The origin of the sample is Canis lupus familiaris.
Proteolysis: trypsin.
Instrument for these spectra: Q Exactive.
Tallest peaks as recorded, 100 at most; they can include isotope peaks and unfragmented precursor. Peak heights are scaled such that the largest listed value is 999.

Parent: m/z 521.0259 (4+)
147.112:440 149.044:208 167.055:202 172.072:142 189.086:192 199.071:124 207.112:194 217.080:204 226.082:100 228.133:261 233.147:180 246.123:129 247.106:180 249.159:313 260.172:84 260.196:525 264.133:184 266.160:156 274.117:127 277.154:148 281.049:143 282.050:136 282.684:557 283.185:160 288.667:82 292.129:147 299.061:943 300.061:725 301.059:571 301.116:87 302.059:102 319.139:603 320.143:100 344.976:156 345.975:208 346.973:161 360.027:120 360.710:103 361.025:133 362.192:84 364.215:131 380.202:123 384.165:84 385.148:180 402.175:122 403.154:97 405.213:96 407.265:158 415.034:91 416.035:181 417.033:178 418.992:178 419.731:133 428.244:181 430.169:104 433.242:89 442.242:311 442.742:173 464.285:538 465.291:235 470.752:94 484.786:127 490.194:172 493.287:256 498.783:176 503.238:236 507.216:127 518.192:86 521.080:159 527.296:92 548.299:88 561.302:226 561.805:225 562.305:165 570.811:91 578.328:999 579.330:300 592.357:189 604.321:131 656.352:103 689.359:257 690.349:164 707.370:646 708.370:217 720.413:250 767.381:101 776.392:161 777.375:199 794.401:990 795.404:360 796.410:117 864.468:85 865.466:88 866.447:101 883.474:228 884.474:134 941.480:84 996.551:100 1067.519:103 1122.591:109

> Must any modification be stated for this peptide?
No reportable modification.

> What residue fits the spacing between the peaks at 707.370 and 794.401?
Gap: 87.031 | Match: serine (S) | Residue mass: 87.032

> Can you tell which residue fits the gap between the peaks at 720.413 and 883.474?
The match is tyrosine (Y): gap 163.061, residue mass 163.063.

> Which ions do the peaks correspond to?
147.112 is y1 +K, 260.196 is y2 +I, 407.265 is y3 +F, 464.285 is y4 +G, 578.328 is y5 +N, 707.370 is y6 +E, 794.401 is y7 +S, 266.160 is b2 +HK, 380.202 is b3 +N, 493.287 is b4 +I, 592.357 is b5 +V, 720.413 is b6 +Q, 360.710 is b6++, 883.474 is b7 +Y, 442.242 is b7++, 996.551 is b8 +L, 498.783 is b8++, 527.296 is b9++ +G, 570.811 is b10++ +S, 561.302 is y5-NH3, 689.359 is y6-H2O, 690.349 is y6-NH3, 776.392 is y7-H2O, 777.375 is y7-NH3, 1067.519 is y10-H2O, 362.192 is b3-H2O, 865.466 is b7-H2O, 866.447 is b7-NH3, 465.291 is a4, 172.072 is internal NG, 189.086 is internal SE-CO, 199.071 is internal SE-H2O, 217.080 is internal SE, 228.133 is internal NI, 249.159 is internal YL-CO, 264.133 is internal QY-CO, 277.154 is internal YL, 292.129 is internal QY, 319.139 is internal NGF, 405.213 is internal QYL, 320.143 is internal NGF isotope, 442.742 is b7++ isotope, 562.305 is y5-NH3 isotope, 579.330 is y5 isotope, 708.370 is y6 isotope, 795.404 is y7 isotope, 796.410 is y7 2nd isotope, 884.474 is b7 isotope

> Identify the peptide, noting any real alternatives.
1) HKNIVQYLGSFSENGFIK | near certain, 99%

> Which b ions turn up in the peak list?
b2, b3, b4, b5, b6, b7, b8, b9 and b10.

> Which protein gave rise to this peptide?
mitogen-activated protein kinase kinase kinase (MAP3K5, A0A8C0M897), residues 726 to 743.

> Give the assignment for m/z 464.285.
For m/z 464.285, the assignment is y4: the last 4 residues (GFIK), charge 1+.